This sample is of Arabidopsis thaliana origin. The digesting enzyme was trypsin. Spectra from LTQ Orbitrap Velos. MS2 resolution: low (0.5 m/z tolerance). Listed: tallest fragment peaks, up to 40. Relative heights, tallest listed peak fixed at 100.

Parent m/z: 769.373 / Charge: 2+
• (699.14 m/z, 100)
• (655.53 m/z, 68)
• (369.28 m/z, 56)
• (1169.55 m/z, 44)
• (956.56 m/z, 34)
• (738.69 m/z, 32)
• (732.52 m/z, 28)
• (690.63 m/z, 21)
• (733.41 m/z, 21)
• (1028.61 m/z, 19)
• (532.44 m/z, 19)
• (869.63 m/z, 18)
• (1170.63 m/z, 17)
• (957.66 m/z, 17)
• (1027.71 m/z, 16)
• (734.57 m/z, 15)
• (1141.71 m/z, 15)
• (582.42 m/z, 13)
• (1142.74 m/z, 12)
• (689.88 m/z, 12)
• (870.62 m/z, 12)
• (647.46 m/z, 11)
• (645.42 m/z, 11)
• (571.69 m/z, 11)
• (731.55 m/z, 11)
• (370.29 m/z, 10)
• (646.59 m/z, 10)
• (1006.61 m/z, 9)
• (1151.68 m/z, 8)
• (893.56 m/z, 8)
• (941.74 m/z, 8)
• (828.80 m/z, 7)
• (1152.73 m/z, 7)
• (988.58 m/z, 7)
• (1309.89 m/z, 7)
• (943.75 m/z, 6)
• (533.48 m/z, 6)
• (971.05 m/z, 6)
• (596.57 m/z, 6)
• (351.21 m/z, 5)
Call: [Delta:H(2)C(2)]-DSPANASHSLYPPR
Assignment confidence: 85%
Runners-up: something unlisted, 15%
Cleavages seen: 10 of 13
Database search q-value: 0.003
Measured neutral mass: 1536.731 Da
Order taken from the database: P3-A4, P12-R14
Peak labels: 699.14 [y13++]; 655.53 [y12++]; 369.28 [y3]; 1169.55 [b11]; 956.56 [y8]; 732.52 [y6]; 532.44 [y4]; 869.63 [y7]; 1170.63 [b11 iso1]; 957.66 [y8 iso1]; 1027.71 [y9]; 1141.71 [y10]; 582.42 [b6]; 1142.74 [y10 iso1]; 870.62 [y7 iso1]; 645.42 [y5]; 571.69 [y10++]; 370.29 [y3 iso1]; 1006.61 [b10]; 1151.68 [b11-H2O]; 893.56 [b9]; 988.58 [b10-H2O]; 1309.89 [y12]; 533.48 [y4 iso1]; 351.21 [y3-H2O]